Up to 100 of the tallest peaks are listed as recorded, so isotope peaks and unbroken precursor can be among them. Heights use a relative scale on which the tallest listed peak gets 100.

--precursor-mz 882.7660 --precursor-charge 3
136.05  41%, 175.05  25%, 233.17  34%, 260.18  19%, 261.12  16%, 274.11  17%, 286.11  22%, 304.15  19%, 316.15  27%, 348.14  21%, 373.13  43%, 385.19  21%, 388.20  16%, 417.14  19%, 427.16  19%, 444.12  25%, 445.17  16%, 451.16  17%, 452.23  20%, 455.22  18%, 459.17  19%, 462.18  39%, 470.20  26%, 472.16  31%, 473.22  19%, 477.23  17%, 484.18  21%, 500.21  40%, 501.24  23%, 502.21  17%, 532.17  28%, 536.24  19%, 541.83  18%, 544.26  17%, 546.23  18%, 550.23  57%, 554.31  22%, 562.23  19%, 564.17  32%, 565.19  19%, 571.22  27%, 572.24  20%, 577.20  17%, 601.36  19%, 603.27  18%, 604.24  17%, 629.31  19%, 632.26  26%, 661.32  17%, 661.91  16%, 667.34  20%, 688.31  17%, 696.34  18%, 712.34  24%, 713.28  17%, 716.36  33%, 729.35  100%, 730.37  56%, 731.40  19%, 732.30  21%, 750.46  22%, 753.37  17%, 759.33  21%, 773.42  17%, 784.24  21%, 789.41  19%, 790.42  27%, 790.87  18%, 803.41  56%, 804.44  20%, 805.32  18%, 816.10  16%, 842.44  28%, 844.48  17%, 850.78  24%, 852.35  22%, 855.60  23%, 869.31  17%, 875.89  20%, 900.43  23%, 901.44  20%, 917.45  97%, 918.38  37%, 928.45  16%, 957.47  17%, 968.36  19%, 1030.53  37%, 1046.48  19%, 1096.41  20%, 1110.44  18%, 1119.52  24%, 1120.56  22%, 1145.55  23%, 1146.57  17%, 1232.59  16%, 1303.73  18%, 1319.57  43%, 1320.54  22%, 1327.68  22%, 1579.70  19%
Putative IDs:
1. WADVVVSFYPYSSDINSSQLNVR, 99%
PTMs: none
Formula: C120H176N30O38
Precursor mass error: -0.0 ppm
Protein match: Phosphoribulokinase/uridine kinase (Tery_1845, Q114H3)
Residues: 175-197
Species: Trichodesmium erythraeum
Residues the ladder does not order: W1-D3, V6-Y9, P10-Y11
Annotated peaks:
a7	729.35
y8	917.45
y7	803.41
b3	373.13
y12	1319.57
immonium Y	136.05
y9	1030.53
y8 M+1	918.38
y6	716.36
b4	472.16
b5	571.22
y14 2+	790.42
y1	175.05
y10	1145.55
y4	501.24
y8-NH3	900.43
b11	1327.68
y12 M+1	1320.54
y7 M+1	804.44
y5	629.31
y8 2+	459.17
y14	1579.70
y10 M+1	1146.57
y2	274.11
y11	1232.59
y3	388.20

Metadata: The sample is from Trichodesmium erythraeum IMS101. The sample: strain: IMS101. Digestion of the proteins employed trypsin. Data were collected on Orbitrap Fusion. MS2 resolution: low (0.5 m/z tolerance).